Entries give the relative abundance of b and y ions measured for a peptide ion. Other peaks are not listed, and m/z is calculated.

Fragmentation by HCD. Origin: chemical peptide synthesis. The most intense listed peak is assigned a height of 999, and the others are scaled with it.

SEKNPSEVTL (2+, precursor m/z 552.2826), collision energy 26
132.102 <160> y1
217.082 <140> b2
233.150 <999> y2
332.218 <60> y3
345.177 <40> b3
386.677 <140> b7 2+
436.211 <190> b8 2+
459.220 <150> b4
461.261 <10> y4
486.735 <480> b9 2+
556.273 <60> b5
643.305 <60> b6
645.345 <80> y6
759.388 <30> y7
772.347 <500> b7
871.416 <789> b8
887.483 <180> y8
972.463 <180> b9

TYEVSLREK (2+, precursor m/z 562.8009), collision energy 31
147.113 <20> y1
265.118 <440> b2
394.161 <240> b3
430.745 <110> y7 2+
432.257 <40> y3
493.229 <10> b4
512.277 <120> y8 2+
545.341 <70> y4
632.373 <509> y5
731.441 <509> y6
849.446 <20> b7
860.484 <999> y7
978.489 <30> b8
1023.547 <50> y8

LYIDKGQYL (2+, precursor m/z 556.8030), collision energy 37
132.102 <444> y1
277.155 <913> b2
295.165 <542> y2
423.224 <99> y3
480.245 <86> y4
608.340 <518> y5
723.367 <999> y6
818.441 <99> b7
836.451 <592> y7
999.515 <99> y8

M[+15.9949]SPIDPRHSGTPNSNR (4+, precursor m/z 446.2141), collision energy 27
175.119 <73> y1
235.075 <177> b2
294.148 <999> y5 2+
344.672 <42> y6 2+
376.194 <281> y3
408.206 <770> y11 3+
445.212 <62> b4
485.228 <21> y9 2+
490.237 <437> y4
516.594 <156> y14 3+
545.605 <52> y15 3+
547.756 <31> b10 2+
560.238 <354> b5
587.290 <801> y5
598.280 <114> b11 2+
611.805 <198> y11 2+
669.319 <21> y12 2+
688.337 <21> y6

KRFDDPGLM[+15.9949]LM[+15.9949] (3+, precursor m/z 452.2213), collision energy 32
166.053 <999> y1
274.153 <70> b4 2+
279.137 <290> y2
285.203 <30> b2
331.666 <280> b5 2+
380.193 <40> b6 2+
408.704 <280> b7 2+
426.173 <30> y3
432.272 <40> b3
465.246 <709> b8 2+
538.763 <260> b9 2+
539.257 <170> y4
547.299 <210> b4
595.305 <30> b10 2+
662.326 <659> b5
693.331 <50> y6
759.378 <10> b6
816.400 <250> b7
929.484 <190> b8
1076.519 <40> b9

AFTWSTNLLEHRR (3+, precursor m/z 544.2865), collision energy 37
175.119 <310> y1
219.113 <330> b2
234.643 <30> y3 2+
320.160 <70> b3
355.706 <20> y5 2+
468.279 <130> y3
469.270 <80> y7 2+
519.794 <180> y8 2+
563.310 <999> y9 2+
656.349 <549> y10 2+
706.873 <649> y11 2+
710.406 <40> y5
780.408 <20> y12 2+
1125.612 <20> y9

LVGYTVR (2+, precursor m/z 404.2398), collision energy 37
175.119 <430> y1
213.160 <70> b2
270.181 <20> b3
274.187 <50> y2
375.235 <80> y3
538.298 <60> y4
595.320 <999> y5
694.388 <200> y6

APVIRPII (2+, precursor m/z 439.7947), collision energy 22
132.102 <40> y1
169.097 <180> b2
268.166 <80> b3
342.239 <30> y3
355.750 <30> y6 2+
374.247 <70> b7 2+
381.250 <20> b4
404.276 <999> y7 2+
498.340 <90> y4
537.351 <30> b5
611.424 <290> y5
710.492 <420> y6
747.488 <40> b7
807.545 <60> y7

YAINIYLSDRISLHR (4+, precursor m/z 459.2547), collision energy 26
175.119 <50> y1
235.108 <80> b2
348.192 <40> b3
366.212 <30> y9 3+
391.243 <40> y6 2+
420.567 <20> y10 3+
448.757 <40> y7 2+
462.235 <170> b4
492.273 <559> y8 2+
548.815 <999> y9 2+
575.319 <150> b5
630.346 <390> y10 2+
686.888 <90> y11 2+
738.382 <40> b6
743.910 <160> y12 2+

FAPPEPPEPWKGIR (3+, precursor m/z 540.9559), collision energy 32
175.119 <50> y1
219.113 <70> b2
237.163 <20> y4 2+
345.224 <110> y3
378.729 <220> y6 2+
413.218 <10> b4
473.319 <110> y4
491.777 <70> y8 2+
540.303 <999> y9 2+
604.825 <20> y10 2+
653.351 <130> y11 2+
659.399 <60> y5
701.878 <210> y12 2+
756.452 <130> y6
982.547 <50> y8
1079.600 <80> y9

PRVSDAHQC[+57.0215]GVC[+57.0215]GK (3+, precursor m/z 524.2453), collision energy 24
382.196 <125> b7 2+
446.225 <250> b8 2+
508.724 <999> y9 2+
555.289 <624> b5
680.285 <125> y6

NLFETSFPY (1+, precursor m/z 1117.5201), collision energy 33
182.081 <10> y1
228.134 <589> b2
279.134 <919> y2
375.203 <999> b3
426.202 <190> y3
504.245 <340> b4
605.293 <80> b5
692.325 <80> b6
839.393 <30> b7

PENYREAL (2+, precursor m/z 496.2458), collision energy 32
132.102 <90> y1
203.139 <20> y2
227.103 <210> b2
341.146 <50> b3
395.180 <80> b6 2+
430.698 <60> b7 2+
488.283 <50> y4
651.346 <120> y5
765.389 <849> y6
789.353 <30> b6
860.390 <60> b7
894.432 <999> y7